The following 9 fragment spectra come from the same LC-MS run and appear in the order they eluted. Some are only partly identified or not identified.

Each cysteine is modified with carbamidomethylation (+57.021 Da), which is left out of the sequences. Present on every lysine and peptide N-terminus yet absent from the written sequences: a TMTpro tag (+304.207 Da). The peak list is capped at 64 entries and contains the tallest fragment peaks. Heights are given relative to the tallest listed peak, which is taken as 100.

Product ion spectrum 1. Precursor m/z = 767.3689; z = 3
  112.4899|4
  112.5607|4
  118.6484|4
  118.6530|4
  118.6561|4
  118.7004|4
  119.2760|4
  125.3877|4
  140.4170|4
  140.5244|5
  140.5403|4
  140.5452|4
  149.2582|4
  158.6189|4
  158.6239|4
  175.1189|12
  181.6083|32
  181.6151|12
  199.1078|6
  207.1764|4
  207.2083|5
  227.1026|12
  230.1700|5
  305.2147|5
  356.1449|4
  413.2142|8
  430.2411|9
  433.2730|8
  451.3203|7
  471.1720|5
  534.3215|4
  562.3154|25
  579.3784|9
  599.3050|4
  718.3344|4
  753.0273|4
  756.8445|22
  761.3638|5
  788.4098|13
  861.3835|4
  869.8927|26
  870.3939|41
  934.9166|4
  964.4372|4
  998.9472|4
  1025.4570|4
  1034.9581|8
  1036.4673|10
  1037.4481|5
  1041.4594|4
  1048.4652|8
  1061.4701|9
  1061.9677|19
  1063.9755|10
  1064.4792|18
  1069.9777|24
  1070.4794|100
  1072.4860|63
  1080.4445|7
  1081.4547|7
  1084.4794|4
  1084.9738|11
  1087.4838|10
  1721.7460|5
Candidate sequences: no peptide assigned

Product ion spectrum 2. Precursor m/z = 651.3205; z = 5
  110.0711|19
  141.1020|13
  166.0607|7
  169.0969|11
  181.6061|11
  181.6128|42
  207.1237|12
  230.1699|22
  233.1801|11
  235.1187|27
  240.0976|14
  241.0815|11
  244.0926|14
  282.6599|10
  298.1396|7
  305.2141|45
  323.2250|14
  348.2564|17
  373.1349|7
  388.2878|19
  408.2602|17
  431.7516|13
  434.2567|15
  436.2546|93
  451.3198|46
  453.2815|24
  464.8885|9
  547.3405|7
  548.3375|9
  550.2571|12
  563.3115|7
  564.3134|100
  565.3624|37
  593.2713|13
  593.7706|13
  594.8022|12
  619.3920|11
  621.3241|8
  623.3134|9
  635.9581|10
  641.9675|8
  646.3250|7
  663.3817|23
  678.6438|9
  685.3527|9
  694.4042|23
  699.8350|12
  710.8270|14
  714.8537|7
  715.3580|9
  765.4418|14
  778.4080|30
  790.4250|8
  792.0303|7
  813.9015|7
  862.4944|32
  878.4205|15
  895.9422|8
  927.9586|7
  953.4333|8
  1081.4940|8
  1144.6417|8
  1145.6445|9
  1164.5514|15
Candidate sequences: {"MQVDQEEPHVEEQQQQTPAENK with a sodium ion in place of a proton (+21.982 Da) (unlocalised)": 0.90}
Protein: Heat shock 70 kDa protein 4 (HSPA4, P34932)
Identified fragments:
  110.0711|19 [immonium H]
  141.1020|13 [internal PA-CO]
  166.0607|7 [?]
  169.0969|11 [internal PA]
  181.6061|11 [?]
  181.6128|42 [?]
  207.1237|12 [internal PH-CO]
  230.1699|22 [?]
  233.1801|11 [?]
  235.1187|27 [internal PH]
  240.0976|14 [?]
  241.0815|11 [?]
  244.0926|14 [internal DQ]
  282.6599|10 [?]
  298.1396|7 [internal PAE]
  305.2141|45 [cleaved tag]
  323.2250|14 [?]
  348.2564|17 [?]
  373.1349|7 [internal DQE]
  388.2878|19 [?]
  408.2602|17 [a(1)]
  431.7516|13 [y(5)^2]
  434.2567|15 [?]
  436.2546|93 [b(1)]
  451.3198|46 [y(1)]
  453.2815|24 [?]
  464.8885|9 [?]
  547.3405|7 [?]
  548.3375|9 [y(2)-NH3]
  550.2571|12 [?]
  563.3115|7 [?]
  564.3134|100 [b(2)]
  565.3624|37 [y(2)]
  593.2713|13 [?]
  593.7706|13 [?]
  594.8022|12 [?]
  619.3920|11 [?]
  621.3241|8 [?]
  623.3134|9 [?]
  635.9581|10 [?]
  641.9675|8 [?]
  646.3250|7 [?]
  663.3817|23 [b(3)]
  678.6438|9 [?]
  685.3527|9 [?]
  694.4042|23 [y(3)]
  699.8350|12 [b(9)^2]
  710.8270|14 [?]
  714.8537|7 [?]
  715.3580|9 [?]
  765.4418|14 [y(4)]
  778.4080|30 [b(4)]
  790.4250|8 [?]
  792.0303|7 [?]
  813.9015|7 [p^4]
  862.4944|32 [y(5)]
  878.4205|15 [y(12)^2]
  895.9422|8 [?]
  927.9586|7 [y(13)^2]
  953.4333|8 [b(13)^2]
  1081.4940|8 [b(15)^2]
  1144.6417|8 [?]
  1145.6445|9 [?]
  1164.5514|15 [b(7)]

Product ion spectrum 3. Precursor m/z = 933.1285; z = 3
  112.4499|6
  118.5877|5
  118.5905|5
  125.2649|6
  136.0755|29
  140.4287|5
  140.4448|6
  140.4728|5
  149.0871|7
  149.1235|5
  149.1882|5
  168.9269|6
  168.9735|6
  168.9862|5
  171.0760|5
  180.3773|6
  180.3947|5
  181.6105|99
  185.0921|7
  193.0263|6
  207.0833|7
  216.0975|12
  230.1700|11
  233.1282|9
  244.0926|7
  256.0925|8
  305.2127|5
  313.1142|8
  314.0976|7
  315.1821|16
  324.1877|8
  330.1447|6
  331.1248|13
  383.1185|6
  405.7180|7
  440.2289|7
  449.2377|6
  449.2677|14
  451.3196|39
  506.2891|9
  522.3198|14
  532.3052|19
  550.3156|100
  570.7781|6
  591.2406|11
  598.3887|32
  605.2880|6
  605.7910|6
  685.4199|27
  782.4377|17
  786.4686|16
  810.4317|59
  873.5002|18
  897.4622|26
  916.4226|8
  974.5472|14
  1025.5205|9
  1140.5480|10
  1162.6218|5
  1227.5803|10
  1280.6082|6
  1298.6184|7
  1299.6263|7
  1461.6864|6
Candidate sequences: {"GSTPYSQDSAYSSSTTSTSFK": 0.99}
Calculated monoisotopic mass: 2796.3587 Da
Precursor mass error: +1.8 ppm
Matched intensity: 62%
Backbone bonds with an ion: 16 of 20
Protein: Histone-lysine N-methyltransferase SETD1A (SETD1A, O15047)
Identified fragments:
  112.4499|6 [?]
  118.5877|5 [?]
  118.5905|5 [?]
  125.2649|6 [?]
  136.0755|29 [immonium Y]
  140.4287|5 [?]
  140.4448|6 [?]
  140.4728|5 [?]
  149.0871|7 [?]
  149.1235|5 [?]
  149.1882|5 [?]
  168.9269|6 [?]
  168.9735|6 [?]
  168.9862|5 [?]
  171.0760|5 [?]
  180.3773|6 [?]
  180.3947|5 [?]
  181.6105|99 [?]
  185.0921|7 [?]
  193.0263|6 [?]
  207.0833|7 [?]
  216.0975|12 [internal SQ]
  230.1700|11 [?]
  233.1282|9 [?]
  244.0926|7 [internal QD]
  256.0925|8 [?]
  305.2127|5 [cleaved tag]
  313.1142|8 [internal SQD-H2O]
  314.0976|7 [?]
  315.1821|16 [?]
  324.1877|8 [?]
  330.1447|6 [?]
  331.1248|13 [internal SQD]
  383.1185|6 [?]
  405.7180|7 [?]
  440.2289|7 [?]
  449.2377|6 [?]
  449.2677|14 [b(2)]
  451.3196|39 [y(1)]
  506.2891|9 [?]
  522.3198|14 [a(3)]
  532.3052|19 [b(3)-H2O]
  550.3156|100 [b(3)]
  570.7781|6 [?]
  591.2406|11 [internal PYSQD]
  598.3887|32 [y(2)]
  605.2880|6 [?]
  605.7910|6 [?]
  685.4199|27 [y(3)]
  782.4377|17 [a(5)]
  786.4686|16 [y(4)]
  810.4317|59 [b(5)]
  873.5002|18 [y(5)]
  897.4622|26 [b(6)]
  916.4226|8 [?]
  974.5472|14 [y(6)]
  1025.5205|9 [b(7)]
  1140.5480|10 [b(8)]
  1162.6218|5 [y(8)]
  1227.5803|10 [b(9)]
  1280.6082|6 [b(10)-H2O]
  1298.6184|7 [b(10)]
  1299.6263|7 [b(10) M+1]
  1461.6864|6 [b(11)]

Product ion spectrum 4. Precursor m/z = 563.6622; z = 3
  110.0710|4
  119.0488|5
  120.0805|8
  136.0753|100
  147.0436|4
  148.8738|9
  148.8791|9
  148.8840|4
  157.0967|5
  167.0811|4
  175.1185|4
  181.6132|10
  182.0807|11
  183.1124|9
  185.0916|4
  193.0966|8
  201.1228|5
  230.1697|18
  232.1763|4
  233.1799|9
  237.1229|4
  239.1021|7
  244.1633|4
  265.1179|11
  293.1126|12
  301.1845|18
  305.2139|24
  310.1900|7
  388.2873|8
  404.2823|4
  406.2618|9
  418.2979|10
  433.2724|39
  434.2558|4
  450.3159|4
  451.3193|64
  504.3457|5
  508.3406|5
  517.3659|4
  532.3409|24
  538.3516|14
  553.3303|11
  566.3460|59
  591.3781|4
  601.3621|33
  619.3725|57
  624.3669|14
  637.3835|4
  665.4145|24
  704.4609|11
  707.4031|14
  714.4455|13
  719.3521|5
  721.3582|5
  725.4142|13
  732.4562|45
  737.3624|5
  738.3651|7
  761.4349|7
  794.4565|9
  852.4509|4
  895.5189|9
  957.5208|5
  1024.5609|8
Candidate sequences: {"QVSIYEVDK": 0.99}
Calculated monoisotopic mass: 1687.9642 Da
Precursor mass error: +0.3 ppm
Matched intensity: 65%
Backbone bonds with an ion: 8 of 8
Protein: Actin-related protein 2/3 complex subunit 1A (ARPC1A, Q92747)
Identified fragments:
  110.0710|4 [?]
  119.0488|5 [?]
  120.0805|8 [?]
  136.0753|100 [immonium Y]
  147.0436|4 [?]
  148.8738|9 [?]
  148.8791|9 [?]
  148.8840|4 [?]
  157.0967|5 [?]
  167.0811|4 [?]
  175.1185|4 [?]
  181.6132|10 [?]
  182.0807|11 [?]
  183.1124|9 [internal SI-H2O]
  185.0916|4 [?]
  193.0966|8 [?]
  201.1228|5 [internal SI]
  230.1697|18 [?]
  232.1763|4 [?]
  233.1799|9 [?]
  237.1229|4 [?]
  239.1021|7 [?]
  244.1633|4 [?]
  265.1179|11 [internal YE-CO]
  293.1126|12 [internal YE]
  301.1845|18 [?]
  305.2139|24 [cleaved tag]
  310.1900|7 [?]
  388.2873|8 [?]
  404.2823|4 [?]
  406.2618|9 [?]
  418.2979|10 [?]
  433.2724|39 [b(1)]
  434.2558|4 [?]
  450.3159|4 [?]
  451.3193|64 [y(1)]
  504.3457|5 [a(2)]
  508.3406|5 [?]
  517.3659|4 [?]
  532.3409|24 [b(2)]
  538.3516|14 [?]
  553.3303|11 [?]
  566.3460|59 [y(2)]
  591.3781|4 [a(3)]
  601.3621|33 [b(3)-H2O]
  619.3725|57 [b(3)]
  624.3669|14 [?]
  637.3835|4 [?]
  665.4145|24 [y(3)]
  704.4609|11 [a(4)]
  707.4031|14 [?]
  714.4455|13 [b(4)-H2O]
  719.3521|5 [?]
  721.3582|5 [?]
  725.4142|13 [?]
  732.4562|45 [b(4)]
  737.3624|5 [?]
  738.3651|7 [?]
  761.4349|7 [?]
  794.4565|9 [y(4)]
  852.4509|4 [?]
  895.5189|9 [b(5)]
  957.5208|5 [y(5)]
  1024.5609|8 [b(6)]

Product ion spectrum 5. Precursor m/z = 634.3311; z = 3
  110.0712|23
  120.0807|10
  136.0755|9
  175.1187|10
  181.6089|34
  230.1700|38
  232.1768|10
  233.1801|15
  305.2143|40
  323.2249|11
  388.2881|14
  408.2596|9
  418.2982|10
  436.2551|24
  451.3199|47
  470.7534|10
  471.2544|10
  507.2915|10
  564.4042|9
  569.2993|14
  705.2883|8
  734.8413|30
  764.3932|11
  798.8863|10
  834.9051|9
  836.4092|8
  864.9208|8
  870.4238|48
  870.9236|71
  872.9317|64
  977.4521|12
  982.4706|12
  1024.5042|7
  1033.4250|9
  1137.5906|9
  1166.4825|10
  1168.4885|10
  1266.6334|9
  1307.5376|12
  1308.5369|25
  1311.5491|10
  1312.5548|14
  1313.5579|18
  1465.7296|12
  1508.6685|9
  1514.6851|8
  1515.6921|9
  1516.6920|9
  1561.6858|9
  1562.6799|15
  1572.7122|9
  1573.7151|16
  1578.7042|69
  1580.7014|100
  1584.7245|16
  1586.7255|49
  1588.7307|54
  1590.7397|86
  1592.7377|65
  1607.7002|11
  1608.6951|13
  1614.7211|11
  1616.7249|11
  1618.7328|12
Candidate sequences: {"MAQELYMEQK, carrying a sodium ion in place of a proton (+21.982 Da) at an undetermined site": 0.40}
Identified fragments:
  110.0712|23 [?]
  120.0807|10 [?]
  136.0755|9 [immonium Y]
  175.1187|10 [?]
  181.6089|34 [?]
  230.1700|38 [?]
  232.1768|10 [?]
  233.1801|15 [?]
  305.2143|40 [cleaved tag]
  323.2249|11 [?]
  388.2881|14 [?]
  408.2596|9 [a(1)]
  418.2982|10 [?]
  436.2551|24 [b(1)]
  451.3199|47 [y(1)]
  470.7534|10 [?]
  471.2544|10 [?]
  507.2915|10 [b(2)]
  564.4042|9 [?]
  569.2993|14 [y(6)^2]
  705.2883|8 [?]
  734.8413|30 [?]
  764.3932|11 [b(4)]
  798.8863|10 [?]
  834.9051|9 [?]
  836.4092|8 [?]
  864.9208|8 [?]
  870.4238|48 [?]
  870.9236|71 [?]
  872.9317|64 [?]
  977.4521|12 [?]
  982.4706|12 [?]
  1024.5042|7 [y(5)]
  1033.4250|9 [?]
  1137.5906|9 [y(6)]
  1166.4825|10 [?]
  1168.4885|10 [?]
  1266.6334|9 [y(7)]
  1307.5376|12 [?]
  1308.5369|25 [?]
  1311.5491|10 [?]
  1312.5548|14 [?]
  1313.5579|18 [?]
  1465.7296|12 [y(9)]
  1508.6685|9 [?]
  1514.6851|8 [?]
  1515.6921|9 [?]
  1516.6920|9 [?]
  1561.6858|9 [?]
  1562.6799|15 [?]
  1572.7122|9 [?]
  1573.7151|16 [?]
  1578.7042|69 [?]
  1580.7014|100 [?]
  1584.7245|16 [?]
  1586.7255|49 [?]
  1588.7307|54 [?]
  1590.7397|86 [?]
  1592.7377|65 [?]
  1607.7002|11 [?]
  1608.6951|13 [?]
  1614.7211|11 [?]
  1616.7249|11 [?]
  1618.7328|12 [?]

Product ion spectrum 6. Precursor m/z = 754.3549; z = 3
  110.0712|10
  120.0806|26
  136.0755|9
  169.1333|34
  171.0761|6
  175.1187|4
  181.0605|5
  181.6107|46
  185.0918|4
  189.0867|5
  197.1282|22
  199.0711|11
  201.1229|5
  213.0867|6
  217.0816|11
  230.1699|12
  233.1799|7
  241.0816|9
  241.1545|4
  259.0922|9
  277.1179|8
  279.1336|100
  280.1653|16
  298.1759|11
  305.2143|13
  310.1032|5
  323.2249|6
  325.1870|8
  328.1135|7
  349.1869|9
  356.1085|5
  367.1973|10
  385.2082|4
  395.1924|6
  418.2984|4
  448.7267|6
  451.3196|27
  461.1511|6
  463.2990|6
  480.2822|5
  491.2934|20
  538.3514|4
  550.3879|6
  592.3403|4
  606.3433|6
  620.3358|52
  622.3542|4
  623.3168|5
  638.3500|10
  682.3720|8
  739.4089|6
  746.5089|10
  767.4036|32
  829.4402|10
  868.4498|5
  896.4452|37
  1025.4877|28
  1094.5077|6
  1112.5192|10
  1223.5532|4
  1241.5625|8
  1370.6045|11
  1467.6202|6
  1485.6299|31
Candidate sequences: {"WEFEESEEDPVTSIPY": 0.99}
Calculated monoisotopic mass: 2260.0384 Da
Precursor mass error: +2.0 ppm
Matched intensity: 70%
Backbone bonds with an ion: 10 of 15
Protein: Ubiquitin carboxyl-terminal hydrolase 47 (USP47, Q96K76)
Identified fragments:
  110.0712|10 [?]
  120.0806|26 [immonium F]
  136.0755|9 [immonium Y]
  169.1333|34 [internal PV-CO]
  171.0761|6 [internal TS-H2O]
  175.1187|4 [?]
  181.0605|5 [?]
  181.6107|46 [?]
  185.0918|4 [internal DP-CO]
  189.0867|5 [internal TS]
  197.1282|22 [internal PV]
  199.0711|11 [internal ES-H2O]
  201.1229|5 [internal VT]
  213.0867|6 [internal DP]
  217.0816|11 [internal ES]
  230.1699|12 [?]
  233.1799|7 [?]
  241.0816|9 [internal EE-H2O]
  241.1545|4 [?]
  259.0922|9 [internal EE]
  277.1179|8 [internal EF]
  279.1336|100 [y(2)]
  280.1653|16 [internal PVT-H2O]
  298.1759|11 [internal PVT]
  305.2143|13 [cleaved tag]
  310.1032|5 [?]
  323.2249|6 [?]
  325.1870|8 [?]
  328.1135|7 [?]
  349.1869|9 [?]
  356.1085|5 [?]
  367.1973|10 [?]
  385.2082|4 [internal PVTS]
  395.1924|6 [?]
  418.2984|4 [?]
  448.7267|6 [?]
  451.3196|27 [?]
  461.1511|6 [internal SEED]
  463.2990|6 [a(1)]
  480.2822|5 [?]
  491.2934|20 [b(1)]
  538.3514|4 [?]
  550.3879|6 [?]
  592.3403|4 [a(2)]
  606.3433|6 [?]
  620.3358|52 [b(2)]
  622.3542|4 [?]
  623.3168|5 [?]
  638.3500|10 [?]
  682.3720|8 [?]
  739.4089|6 [a(3)]
  746.5089|10 [?]
  767.4036|32 [b(3)]
  829.4402|10 [?]
  868.4498|5 [a(4)]
  896.4452|37 [b(4)]
  1025.4877|28 [b(5)]
  1094.5077|6 [b(6)-H2O]
  1112.5192|10 [b(6)]
  1223.5532|4 [b(7)-H2O]
  1241.5625|8 [b(7)]
  1370.6045|11 [b(8)]
  1467.6202|6 [b(9)-H2O]
  1485.6299|31 [b(9)]

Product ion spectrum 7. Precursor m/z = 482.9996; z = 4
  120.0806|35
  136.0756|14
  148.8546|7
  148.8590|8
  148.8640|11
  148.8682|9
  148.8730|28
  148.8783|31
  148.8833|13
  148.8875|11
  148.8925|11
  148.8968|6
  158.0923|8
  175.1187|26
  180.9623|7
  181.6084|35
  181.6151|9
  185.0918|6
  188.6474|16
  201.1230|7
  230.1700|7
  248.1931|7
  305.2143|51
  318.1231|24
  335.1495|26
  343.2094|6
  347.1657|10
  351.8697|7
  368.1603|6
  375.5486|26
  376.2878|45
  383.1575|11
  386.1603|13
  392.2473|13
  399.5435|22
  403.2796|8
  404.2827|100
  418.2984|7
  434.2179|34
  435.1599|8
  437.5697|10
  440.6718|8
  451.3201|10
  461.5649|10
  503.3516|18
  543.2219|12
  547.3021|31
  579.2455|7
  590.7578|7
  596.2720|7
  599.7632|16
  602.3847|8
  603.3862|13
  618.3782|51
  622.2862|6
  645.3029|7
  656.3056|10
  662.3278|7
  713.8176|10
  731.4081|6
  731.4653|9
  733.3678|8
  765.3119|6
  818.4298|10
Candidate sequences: {"VVDLLAQDADIVCR and a calcium ion in place of two protons (+37.947 Da), position not fixed by the fragments": 0.90}
Protein: Adenylosuccinate synthetase isozyme 2 (ADSS2, P30520)
Identified fragments:
  120.0806|35 [?]
  136.0756|14 [?]
  148.8546|7 [?]
  148.8590|8 [?]
  148.8640|11 [?]
  148.8682|9 [?]
  148.8730|28 [?]
  148.8783|31 [?]
  148.8833|13 [?]
  148.8875|11 [?]
  148.8925|11 [?]
  148.8968|6 [?]
  158.0923|8 [y(1)-NH3]
  175.1187|26 [y(1)]
  180.9623|7 [?]
  181.6084|35 [?]
  181.6151|9 [?]
  185.0918|6 [?]
  188.6474|16 [?]
  201.1230|7 [?]
  230.1700|7 [?]
  248.1931|7 [?]
  305.2143|51 [cleaved tag]
  318.1231|24 [y(2)-NH3]
  335.1495|26 [y(2)]
  343.2094|6 [?]
  347.1657|10 [?]
  351.8697|7 [?]
  368.1603|6 [?]
  375.5486|26 [?]
  376.2878|45 [a(1)]
  383.1575|11 [?]
  386.1603|13 [?]
  392.2473|13 [?]
  399.5435|22 [?]
  403.2796|8 [?]
  404.2827|100 [b(1)]
  418.2984|7 [?]
  434.2179|34 [y(3)]
  435.1599|8 [y(7)-NH3^2]
  437.5697|10 [?]
  440.6718|8 [?]
  451.3201|10 [?]
  461.5649|10 [?]
  503.3516|18 [b(2)]
  543.2219|12 [y(9)^2]
  547.3021|31 [y(4)]
  579.2455|7 [?]
  590.7578|7 [y(10)-H2O^2]
  596.2720|7 [?]
  599.7632|16 [y(10)^2]
  602.3847|8 [?]
  603.3862|13 [?]
  618.3782|51 [b(3)]
  622.2862|6 [?]
  645.3029|7 [y(5)-NH3]
  656.3056|10 [y(11)^2]
  662.3278|7 [y(5)]
  713.8176|10 [y(12)^2]
  731.4081|6 [?]
  731.4653|9 [b(4)]
  733.3678|8 [y(6)]
  765.3119|6 [?]
  818.4298|10 [?]

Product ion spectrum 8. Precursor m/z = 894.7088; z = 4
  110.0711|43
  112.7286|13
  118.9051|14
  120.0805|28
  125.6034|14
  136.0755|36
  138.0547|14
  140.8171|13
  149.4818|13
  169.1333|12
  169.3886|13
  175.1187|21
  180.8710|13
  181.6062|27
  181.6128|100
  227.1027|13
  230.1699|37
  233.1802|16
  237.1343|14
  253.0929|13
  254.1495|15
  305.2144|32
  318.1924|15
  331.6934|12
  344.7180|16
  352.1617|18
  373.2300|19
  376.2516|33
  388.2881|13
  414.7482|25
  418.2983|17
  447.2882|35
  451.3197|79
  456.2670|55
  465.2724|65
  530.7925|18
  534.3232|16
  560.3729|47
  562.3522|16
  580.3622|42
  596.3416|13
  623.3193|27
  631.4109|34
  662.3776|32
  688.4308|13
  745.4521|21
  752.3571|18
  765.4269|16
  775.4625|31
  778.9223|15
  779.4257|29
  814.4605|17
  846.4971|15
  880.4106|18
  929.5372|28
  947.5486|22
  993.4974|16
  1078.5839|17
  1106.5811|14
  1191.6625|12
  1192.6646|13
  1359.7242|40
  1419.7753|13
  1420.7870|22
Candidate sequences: {"AALAGGTTMIIDHVVPEPESSLTEAYEK, carrying a calcium ion in place of two protons (+37.947 Da) at an undetermined site": 0.90}
Protein: Dihydropyrimidinase-related protein 3 (DPYSL3, Q14195)
Identified fragments:
  110.0711|43 [immonium H]
  112.7286|13 [?]
  118.9051|14 [?]
  120.0805|28 [?]
  125.6034|14 [?]
  136.0755|36 [immonium Y]
  138.0547|14 [?]
  140.8171|13 [?]
  149.4818|13 [?]
  169.1333|12 [?]
  169.3886|13 [?]
  175.1187|21 [?]
  180.8710|13 [?]
  181.6062|27 [?]
  181.6128|100 [?]
  227.1027|13 [?]
  230.1699|37 [?]
  233.1802|16 [?]
  237.1343|14 [?]
  253.0929|13 [?]
  254.1495|15 [?]
  305.2144|32 [cleaved tag]
  318.1924|15 [?]
  331.6934|12 [?]
  344.7180|16 [?]
  352.1617|18 [internal DHV]
  373.2300|19 [?]
  376.2516|33 [b(1)]
  388.2881|13 [?]
  414.7482|25 [?]
  418.2983|17 [?]
  447.2882|35 [b(2)]
  451.3197|79 [y(1)]
  456.2670|55 [?]
  465.2724|65 [?]
  530.7925|18 [?]
  534.3232|16 [?]
  560.3729|47 [b(3)]
  562.3522|16 [y(2)-H2O]
  580.3622|42 [y(2)]
  596.3416|13 [?]
  623.3193|27 [?]
  631.4109|34 [b(4)]
  662.3776|32 [?]
  688.4308|13 [b(5)]
  745.4521|21 [b(6)]
  752.3571|18 [?]
  765.4269|16 [?]
  775.4625|31 [?]
  778.9223|15 [b(13)^2]
  779.4257|29 [?]
  814.4605|17 [y(4)]
  846.4971|15 [b(7)]
  880.4106|18 [?]
  929.5372|28 [b(8)-H2O]
  947.5486|22 [b(8)]
  993.4974|16 [?]
  1078.5839|17 [b(9)]
  1106.5811|14 [?]
  1191.6625|12 [b(10)]
  1192.6646|13 [b(10) M+1]
  1359.7242|40 [?]
  1419.7753|13 [b(12)]
  1420.7870|22 [b(12) M+1]

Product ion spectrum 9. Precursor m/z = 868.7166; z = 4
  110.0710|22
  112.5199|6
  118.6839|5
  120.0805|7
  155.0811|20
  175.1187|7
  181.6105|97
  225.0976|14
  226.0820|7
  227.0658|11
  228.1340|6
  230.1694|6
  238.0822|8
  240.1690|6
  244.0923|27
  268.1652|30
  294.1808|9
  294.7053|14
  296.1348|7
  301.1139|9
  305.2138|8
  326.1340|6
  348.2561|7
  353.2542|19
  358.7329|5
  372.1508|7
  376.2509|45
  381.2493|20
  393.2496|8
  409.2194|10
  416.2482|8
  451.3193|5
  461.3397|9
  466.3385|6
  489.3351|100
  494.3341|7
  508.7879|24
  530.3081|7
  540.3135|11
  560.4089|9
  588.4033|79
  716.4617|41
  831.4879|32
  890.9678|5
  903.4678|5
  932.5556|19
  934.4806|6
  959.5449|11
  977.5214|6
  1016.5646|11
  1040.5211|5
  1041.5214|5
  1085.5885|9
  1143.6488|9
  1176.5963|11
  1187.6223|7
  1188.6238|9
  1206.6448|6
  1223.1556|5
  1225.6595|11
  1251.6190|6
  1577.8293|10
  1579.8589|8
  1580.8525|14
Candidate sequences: {"AIVQDQGCLPGLILFM[+15.9949]DHPNPPVVHSALL": 0.90}
Calculated monoisotopic mass: 3470.8379 Da
Precursor mass error: -0.2 ppm
Matched intensity: 63%
Backbone bonds with an ion: 11 of 28
Protein: Armadillo repeat-containing protein 1 (ARMC1, Q9NVT9)
Identified fragments:
  110.0710|22 [immonium H]
  112.5199|6 [?]
  118.6839|5 [?]
  120.0805|7 [immonium F]
  155.0811|20 [internal PG]
  175.1187|7 [?]
  181.6105|97 [?]
  225.0976|14 [internal HS]
  226.0820|7 [?]
  227.0658|11 [?]
  228.1340|6 [internal VQ]
  230.1694|6 [?]
  238.0822|8 [?]
  240.1690|6 [?]
  244.0923|27 [internal QD]
  268.1652|30 [internal LPG]
  294.1808|9 [internal PPV]
  294.7053|14 [?]
  296.1348|7 [internal HSA]
  301.1139|9 [internal DQG]
  305.2138|8 [cleaved tag]
  326.1340|6 [?]
  348.2561|7 [a(1)]
  353.2542|19 [?]
  358.7329|5 [?]
  372.1508|7 [internal QDQ]
  376.2509|45 [b(1)]
  381.2493|20 [internal LPGL]
  393.2496|8 [internal PPVV]
  409.2194|10 [internal HSAL]
  416.2482|8 [?]
  451.3193|5 [?]
  461.3397|9 [a(2)]
  466.3385|6 [?]
  489.3351|100 [b(2)]
  494.3341|7 [internal PGLIL]
  508.7879|24 [?]
  530.3081|7 [internal PPVVH]
  540.3135|11 [y(5)]
  560.4089|9 [a(3)]
  588.4033|79 [b(3)]
  716.4617|41 [b(4)]
  831.4879|32 [b(5)]
  890.9678|5 [?]
  903.4678|5 [?]
  932.5556|19 [y(9)]
  934.4806|6 [?]
  959.5449|11 [b(6)]
  977.5214|6 [?]
  1016.5646|11 [b(7)]
  1040.5211|5 [?]
  1041.5214|5 [?]
  1085.5885|9 [?]
  1143.6488|9 [y(11)]
  1176.5963|11 [b(8)]
  1187.6223|7 [?]
  1188.6238|9 [?]
  1206.6448|6 [?]
  1223.1556|5 [?]
  1225.6595|11 [?]
  1251.6190|6 [?]
  1577.8293|10 [?]
  1579.8589|8 [?]
  1580.8525|14 [?]

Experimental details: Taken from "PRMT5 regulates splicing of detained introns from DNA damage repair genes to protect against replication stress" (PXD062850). Sample from Homo sapiens. Recorded for this sample: material: Merkel cell carcinoma cells. The protease used was trypsin. Acquisition details: instrument Orbitrap Eclipse, fragmentation HCD.